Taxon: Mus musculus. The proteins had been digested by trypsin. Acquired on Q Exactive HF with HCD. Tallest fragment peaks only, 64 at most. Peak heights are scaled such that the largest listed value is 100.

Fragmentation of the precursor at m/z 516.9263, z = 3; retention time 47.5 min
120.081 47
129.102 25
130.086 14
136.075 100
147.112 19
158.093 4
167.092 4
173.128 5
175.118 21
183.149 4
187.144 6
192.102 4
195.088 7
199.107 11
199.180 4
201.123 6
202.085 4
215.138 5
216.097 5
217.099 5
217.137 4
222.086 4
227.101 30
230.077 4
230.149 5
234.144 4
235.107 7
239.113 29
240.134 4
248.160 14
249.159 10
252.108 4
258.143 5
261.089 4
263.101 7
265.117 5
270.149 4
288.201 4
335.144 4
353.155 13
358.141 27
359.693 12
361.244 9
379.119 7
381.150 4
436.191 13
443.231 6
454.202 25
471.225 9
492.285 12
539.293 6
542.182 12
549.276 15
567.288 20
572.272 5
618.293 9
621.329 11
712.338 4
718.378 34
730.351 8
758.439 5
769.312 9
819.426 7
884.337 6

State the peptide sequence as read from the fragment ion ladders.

Precursor at m/z 516.9263 and 3+, hence neutral mass 1547.757 Da.

We read the y series from the C-terminus, starting from water plus a proton (19.018):
y1 147.112: +128.094 = K
y2 248.160: +101.048 = T
y3 361.244: +113.084 = L/I
y4 492.285: +131.041 = M
y5 621.329: +129.044 = E
y6 718.378: +97.049 = P
y7 819.426: +101.048 = T
What is left from the last y ion to MH+: 729.34 = a gap of unknown composition

b ions: N-terminus first, starting mass one proton (1.007):
b2 239.113: +238.106 = a gap that could be H + T
b3 353.155: +114.042 = N
b4 454.202: +101.047 = T
b5 567.288: +113.086 = L/I
b6 730.351: +163.063 = Y

What the steps support is [238.106]NTLYTPEMLTK; they leave the rest open. L is written for L/I.

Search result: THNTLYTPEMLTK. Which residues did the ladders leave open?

238.106 Da is TH, whose residues add up to 238.107.
The whole peptide comes to 1547.765 Da, against 1547.757 measured.

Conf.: secure
Ion assignments: 129.102 = y1-H2O, 130.086 = y1-NH3, 136.075 = imm Y, 147.112 = y1, 187.144 = TL-CO internal, 199.107 = TP internal, 215.138 = TL internal, 216.097 = NT internal, 227.101 = PE internal, 230.149 = y2-H2O, 239.113 = b2, 248.160 = y2, 252.108 = HN internal, 261.089 = EM internal, 265.117 = YT internal, 335.144 = b3-H2O, 353.155 = b3, 358.141 = PEM internal, 359.693 = y6(2+), 361.244 = y3, 436.191 = b4-H2O, 454.202 = b4, 471.225 = PEML internal, 492.285 = y4, 539.293 = a5, 549.276 = b5-H2O, 567.288 = b5, 572.272 = PEMLT internal, 621.329 = y5, 712.338 = b6-H2O, 718.378 = y6, 730.351 = b6, 819.426 = y7